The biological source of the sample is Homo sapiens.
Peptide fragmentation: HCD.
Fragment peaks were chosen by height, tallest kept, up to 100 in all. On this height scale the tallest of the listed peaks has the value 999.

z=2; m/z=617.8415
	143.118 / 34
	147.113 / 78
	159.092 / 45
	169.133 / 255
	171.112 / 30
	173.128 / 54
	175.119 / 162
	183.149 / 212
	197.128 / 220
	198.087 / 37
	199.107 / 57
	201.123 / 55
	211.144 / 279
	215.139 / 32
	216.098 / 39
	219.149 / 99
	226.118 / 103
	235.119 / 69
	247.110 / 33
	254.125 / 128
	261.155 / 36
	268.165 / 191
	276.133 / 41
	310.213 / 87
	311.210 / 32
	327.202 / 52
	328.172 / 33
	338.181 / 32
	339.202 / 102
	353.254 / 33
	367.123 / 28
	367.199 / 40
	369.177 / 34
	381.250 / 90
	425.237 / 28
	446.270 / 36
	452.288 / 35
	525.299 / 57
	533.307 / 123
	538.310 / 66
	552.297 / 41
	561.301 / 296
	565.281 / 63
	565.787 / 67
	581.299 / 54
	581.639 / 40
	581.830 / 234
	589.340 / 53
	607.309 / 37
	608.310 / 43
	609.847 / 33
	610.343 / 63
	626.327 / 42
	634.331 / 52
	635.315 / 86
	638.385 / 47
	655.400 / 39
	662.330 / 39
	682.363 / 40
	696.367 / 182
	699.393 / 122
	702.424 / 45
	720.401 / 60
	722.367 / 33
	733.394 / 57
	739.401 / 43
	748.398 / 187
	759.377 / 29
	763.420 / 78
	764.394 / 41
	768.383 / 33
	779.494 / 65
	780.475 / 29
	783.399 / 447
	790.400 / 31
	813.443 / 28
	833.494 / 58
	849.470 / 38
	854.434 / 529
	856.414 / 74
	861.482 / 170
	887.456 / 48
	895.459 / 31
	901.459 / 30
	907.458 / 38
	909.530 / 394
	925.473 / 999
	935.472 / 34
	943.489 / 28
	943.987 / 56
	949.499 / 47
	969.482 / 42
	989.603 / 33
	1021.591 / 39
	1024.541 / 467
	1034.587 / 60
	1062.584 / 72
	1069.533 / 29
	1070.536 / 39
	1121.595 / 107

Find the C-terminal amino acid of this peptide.
Arginine, written R.

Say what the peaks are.
175.119 [y1 +R] | 446.270 [y4 +AVT] | 533.307 [y5 +S] | 696.367 [y6 +Y] | 783.399 [y7 +S] | 854.434 [y8 +A] | 925.473 [y9 +A] | 1024.541 [y10 +V] | 1121.595 [y11 +P] | 561.301 [y11^2] | 211.144 [b2 +LP] | 310.213 [b3 +V] | 381.250 [b4 +A] | 452.288 [b5 +A] | 907.458 [y9-H2O] | 552.297 [y11-H2O^2] | 183.149 [a2] | 353.254 [a4] | 143.118 [VA-CO internal] | 169.133 [PV-CO internal] | 171.112 [VA internal] | 173.128 [VT-CO internal] | 197.128 [PV internal] | 201.123 [VT internal] | 268.165 [PVA internal] | 339.202 [PVAA internal]

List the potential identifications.
  LPVAASYSAVTR 99%

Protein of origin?
Gamma-tubulin complex component 2 (TUBGCP2, Q9BSJ2), residues 264 to 275.

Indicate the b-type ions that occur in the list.
b2, b3, b4 and b5.